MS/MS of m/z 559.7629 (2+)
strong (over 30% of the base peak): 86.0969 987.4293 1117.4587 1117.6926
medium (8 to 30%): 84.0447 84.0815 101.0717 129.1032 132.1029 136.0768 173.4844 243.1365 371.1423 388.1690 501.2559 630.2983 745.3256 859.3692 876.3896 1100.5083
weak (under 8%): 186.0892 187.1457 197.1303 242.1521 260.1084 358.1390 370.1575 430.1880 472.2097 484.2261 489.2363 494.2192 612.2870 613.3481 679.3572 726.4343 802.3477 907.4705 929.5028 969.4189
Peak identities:
132.1029	y1
489.2363	y5
260.1084	b2
388.1690	b3
501.2559	b4
630.2983	b5
745.3256	b6
802.3477	b7
859.3692	b8
987.4293	b9
242.1521	y2-H2O
243.1365	y2-NH3
472.2097	y5-NH3
370.1575	b3-H2O
371.1423	b3-NH3
484.2261	b4-NH3
612.2870	b5-H2O
969.4189	b9-H2O
101.0717	a1
186.0892	int(GQ)
358.1390	int(DGGQ)
84.0447	imm(E-H2O)
86.0969	imm(L/I)
Suggested sequence: QMQLEDGGQL (prob. 99%)
PTMs: none
Chemical formula: C45H75N13O18S
Calculated mass: 1117.5074 Da
Precursor error: +3.5 ppm
Matched intensity: 52%
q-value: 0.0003
Taxon: Homo sapiens
Order not shown by the fragments: Q1-M2

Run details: This one is from Homo sapiens. Conditions of this sample: run type: fraction series; strain: SK-N-MC expressing HLA-A*02:01; material: cells; health: Ewing sarcoma; treatment: untreated; extract: HLA class I peptides (bb7.2 immunoprecipitation); fraction: 7. Enzyme: none (no digestion step). Acquisition was done on Orbitrap Fusion.